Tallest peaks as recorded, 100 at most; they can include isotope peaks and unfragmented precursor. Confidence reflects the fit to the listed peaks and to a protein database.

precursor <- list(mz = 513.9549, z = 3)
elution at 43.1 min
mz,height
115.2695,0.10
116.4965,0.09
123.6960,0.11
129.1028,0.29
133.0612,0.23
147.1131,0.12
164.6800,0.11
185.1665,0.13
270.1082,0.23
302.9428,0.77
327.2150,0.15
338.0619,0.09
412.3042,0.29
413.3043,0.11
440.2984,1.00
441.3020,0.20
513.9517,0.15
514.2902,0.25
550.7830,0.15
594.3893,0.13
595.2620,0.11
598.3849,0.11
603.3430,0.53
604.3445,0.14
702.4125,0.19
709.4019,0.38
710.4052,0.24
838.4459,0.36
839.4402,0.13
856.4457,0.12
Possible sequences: {"RLGLPGDEVDNKVK": "90%"}
Modifications: none; Calculated mass: 1538.8417 Da; Matched intensity: 68%; Cleavages seen: 6 of 13; From protein: DNA-dependent protein kinase catalytic subunit (PRKDC, P78527); Position in protein: 2704-2717; Neutral mass: 1538.843 Da
Marked peaks:
- 129.1028: y1-H2O+
- 147.1131: y1+
- 270.1082: int. PGD
- 327.2150: b3+
- 412.3042: a4+
- 413.3043: a4+ 13C
- 440.2984: b4+
- 441.3020: b4+ 13C
- 513.9517: p+++
- 514.2902: p+++ 13C
- 550.7830: y10++
- 603.3430: y5+
- 604.3445: y5+ 13C
- 702.4125: y6+
- 709.4019: b7+
- 710.4052: b7+ 13C
- 838.4459: b8+

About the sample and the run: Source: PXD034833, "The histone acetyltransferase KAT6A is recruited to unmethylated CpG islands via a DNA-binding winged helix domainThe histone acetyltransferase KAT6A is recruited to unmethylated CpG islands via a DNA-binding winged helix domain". Sample organism: Homo sapiens. Sample details: strain: HEK293; material: cells; extract: FLAG immunoprecipitation. Peptides were generated by digestion with trypsin. The measurements used Q Exactive HF as the mass spectrometer and HCD for fragmentation.